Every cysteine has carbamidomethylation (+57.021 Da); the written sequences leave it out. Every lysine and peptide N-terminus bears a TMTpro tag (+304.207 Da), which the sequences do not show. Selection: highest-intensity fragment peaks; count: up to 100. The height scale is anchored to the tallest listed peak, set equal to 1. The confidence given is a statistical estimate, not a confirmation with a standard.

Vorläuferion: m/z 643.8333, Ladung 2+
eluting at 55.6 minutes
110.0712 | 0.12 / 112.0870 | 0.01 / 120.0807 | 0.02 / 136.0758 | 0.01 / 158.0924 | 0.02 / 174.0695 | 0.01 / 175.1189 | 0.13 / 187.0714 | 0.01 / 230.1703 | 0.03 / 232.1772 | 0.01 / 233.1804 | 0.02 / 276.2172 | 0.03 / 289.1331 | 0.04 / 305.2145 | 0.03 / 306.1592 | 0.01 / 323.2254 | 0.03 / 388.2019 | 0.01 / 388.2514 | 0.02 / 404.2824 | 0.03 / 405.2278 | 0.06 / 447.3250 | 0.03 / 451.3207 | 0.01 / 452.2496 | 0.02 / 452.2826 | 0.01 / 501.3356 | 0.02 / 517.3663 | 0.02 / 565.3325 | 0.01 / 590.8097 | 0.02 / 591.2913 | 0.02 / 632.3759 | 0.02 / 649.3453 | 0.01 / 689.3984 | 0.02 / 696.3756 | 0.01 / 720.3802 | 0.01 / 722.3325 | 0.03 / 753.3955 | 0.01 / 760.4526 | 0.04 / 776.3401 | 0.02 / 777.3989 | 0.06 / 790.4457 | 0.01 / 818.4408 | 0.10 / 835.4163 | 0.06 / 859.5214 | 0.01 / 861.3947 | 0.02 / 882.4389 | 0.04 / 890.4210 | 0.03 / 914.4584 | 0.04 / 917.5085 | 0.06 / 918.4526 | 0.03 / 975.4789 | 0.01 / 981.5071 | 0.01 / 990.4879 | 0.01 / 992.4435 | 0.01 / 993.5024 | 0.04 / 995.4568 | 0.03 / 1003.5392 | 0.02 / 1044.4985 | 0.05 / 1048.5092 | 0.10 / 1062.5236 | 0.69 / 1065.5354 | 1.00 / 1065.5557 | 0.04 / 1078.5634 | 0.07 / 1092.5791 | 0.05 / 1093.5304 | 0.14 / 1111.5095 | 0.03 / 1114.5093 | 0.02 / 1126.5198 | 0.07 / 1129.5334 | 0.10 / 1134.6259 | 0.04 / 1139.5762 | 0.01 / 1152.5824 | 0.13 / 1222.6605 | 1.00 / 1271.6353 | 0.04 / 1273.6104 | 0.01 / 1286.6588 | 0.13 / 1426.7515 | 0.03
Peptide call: M(+15.99)LMGEVMR
Estimated confidence: strong
Other possibilities: none in contention
Modified residues: oxidation on M1
Formula: C47[13C]7H96N12[15N]2O15S3
Theoretical neutral mass: 1285.6517 Da
Precursor mass error: +0.2 ppm
Bond coverage: 7 of 7
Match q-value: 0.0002
Source protein: V-type proton ATPase subunit D (Atp6v1d, A0A8I6A161)
Protein positions: 56-63
Organism: Rattus norvegicus
Observed mass: 1285.652 Da
Order not shown by the fragments: none
Identified fragments:
- 112.0870: imm. R-NH3
- 158.0924: y1-NH3
- 175.1189: y1
- 289.1331: y2-NH3
- 305.2145: whole tag
- 306.1592: y2
- 388.2019: y3-NH3
- 405.2278: y3
- 452.2496: b1
- 501.3356: b2-CH4SO
- 565.3325: b2
- 591.2913: y5
- 632.3759: b3-CH4SO
- 689.3984: b4-CH4SO
- 696.3756: b3
- 722.3325: y6
- 753.3955: b4
- 818.4408: b5-CH4SO
- 835.4163: y7
- 882.4389: b5
- 917.5085: b6-CH4SO
- 981.5071: b6
- 1286.6588: prec

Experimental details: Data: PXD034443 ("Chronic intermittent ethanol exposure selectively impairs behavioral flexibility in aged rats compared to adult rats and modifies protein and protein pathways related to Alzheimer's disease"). Organism of origin: Rattus norvegicus. The sample: material: hippocampus; time: aged (70 weeks old at start); tmt mix: ethanol gavage and water gavage rats; fraction: 4. The proteins underwent trypsin digestion. Measured on Q Exactive HF.